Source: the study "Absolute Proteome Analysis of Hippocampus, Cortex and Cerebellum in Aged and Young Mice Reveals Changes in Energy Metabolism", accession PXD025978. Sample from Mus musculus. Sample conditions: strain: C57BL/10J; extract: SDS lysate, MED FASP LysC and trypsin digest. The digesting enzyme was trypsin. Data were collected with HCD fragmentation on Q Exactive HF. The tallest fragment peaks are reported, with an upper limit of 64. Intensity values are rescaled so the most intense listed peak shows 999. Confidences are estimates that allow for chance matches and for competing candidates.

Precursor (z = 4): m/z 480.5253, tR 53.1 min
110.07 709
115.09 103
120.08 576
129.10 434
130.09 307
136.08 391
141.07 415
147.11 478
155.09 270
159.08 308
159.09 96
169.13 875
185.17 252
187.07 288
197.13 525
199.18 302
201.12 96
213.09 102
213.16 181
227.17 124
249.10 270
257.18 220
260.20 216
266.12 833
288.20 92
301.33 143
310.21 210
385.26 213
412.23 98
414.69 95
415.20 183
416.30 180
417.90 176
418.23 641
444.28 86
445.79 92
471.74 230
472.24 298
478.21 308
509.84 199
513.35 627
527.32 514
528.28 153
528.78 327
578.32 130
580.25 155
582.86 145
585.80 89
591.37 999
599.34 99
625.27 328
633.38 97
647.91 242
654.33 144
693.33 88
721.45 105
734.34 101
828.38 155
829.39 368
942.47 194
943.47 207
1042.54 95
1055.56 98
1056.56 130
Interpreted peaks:
| m/z | ion |
|---|---|
| 147.11 | y1 |
| 416.30 | y3 |
| 513.35 | y4 |
| 257.18 | y4++ |
| 509.84 | y8++ |
| 591.37 | y9++ |
| 647.91 | y10++ |
| 721.45 | y11++ |
| 266.12 | b2 |
| 478.21 | b4 |
| 625.27 | b5 |
| 585.80 | b9++ |
| 654.33 | b10++ |
| 129.10 | y1-H2O |
| 130.09 | y1-NH3 |
| 582.86 | y9-NH3++ |
| 249.10 | b2-NH3 |
| 169.13 | int VP-CO |
| 197.13 | int VP |
| 213.09 | int PD |
| 310.21 | int VPL |
| 110.07 | immonium H |
| 120.08 | immonium F |
| 136.08 | immonium Y |
Possible peptides:
#1 HQPDFIYLRHVPLRK | 99%
Modified residues: none
Formula: C90H139N27O20
Error: +1.6 ppm
Explained intensity: 54%
Bond coverage: 10 of 14
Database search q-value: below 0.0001
Measured neutral mass: 1918.072 Da
Residues whose order the peaks leave open: H1-Q2, P3-D4, L8-R9, L13-R14